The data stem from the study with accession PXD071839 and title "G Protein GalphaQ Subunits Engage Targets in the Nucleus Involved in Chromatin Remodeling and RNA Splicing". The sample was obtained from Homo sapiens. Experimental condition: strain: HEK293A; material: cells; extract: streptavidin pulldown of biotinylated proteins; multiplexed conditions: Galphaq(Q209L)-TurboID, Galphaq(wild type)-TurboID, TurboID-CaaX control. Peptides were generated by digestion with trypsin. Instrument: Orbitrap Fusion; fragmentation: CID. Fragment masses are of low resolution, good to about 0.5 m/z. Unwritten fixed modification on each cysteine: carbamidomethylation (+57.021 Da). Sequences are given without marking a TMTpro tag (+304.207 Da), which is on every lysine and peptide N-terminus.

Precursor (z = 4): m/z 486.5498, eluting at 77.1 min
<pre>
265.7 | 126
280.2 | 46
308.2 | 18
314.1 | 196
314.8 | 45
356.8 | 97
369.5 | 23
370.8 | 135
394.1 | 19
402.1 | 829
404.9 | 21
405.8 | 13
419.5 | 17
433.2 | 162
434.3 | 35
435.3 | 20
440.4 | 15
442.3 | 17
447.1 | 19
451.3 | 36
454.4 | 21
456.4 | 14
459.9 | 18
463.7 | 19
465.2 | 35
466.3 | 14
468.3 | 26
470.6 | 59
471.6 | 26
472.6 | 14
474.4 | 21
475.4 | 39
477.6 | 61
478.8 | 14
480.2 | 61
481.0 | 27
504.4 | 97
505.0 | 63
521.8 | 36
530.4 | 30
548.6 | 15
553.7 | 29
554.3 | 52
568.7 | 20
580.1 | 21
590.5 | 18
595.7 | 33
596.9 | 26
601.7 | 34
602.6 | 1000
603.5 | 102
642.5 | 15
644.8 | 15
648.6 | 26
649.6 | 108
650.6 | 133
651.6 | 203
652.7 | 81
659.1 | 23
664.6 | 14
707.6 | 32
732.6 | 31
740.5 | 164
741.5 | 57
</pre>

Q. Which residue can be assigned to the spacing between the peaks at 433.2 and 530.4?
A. Taking the difference yields 97.2, in agreement with proline (P), residue mass 97.1.

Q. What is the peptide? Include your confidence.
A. QPPIPPPKPAHR
Estimated probability: 0.99

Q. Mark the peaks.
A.
265.7  b2++
314.1  b3++
370.8  b4++
402.1  y8+++
433.2  b1
434.3  b1 13C
480.2  y4
504.4  y11+++
530.4  b2
602.6  y8++
740.5  b4
741.5  b4 13C

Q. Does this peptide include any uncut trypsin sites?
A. None.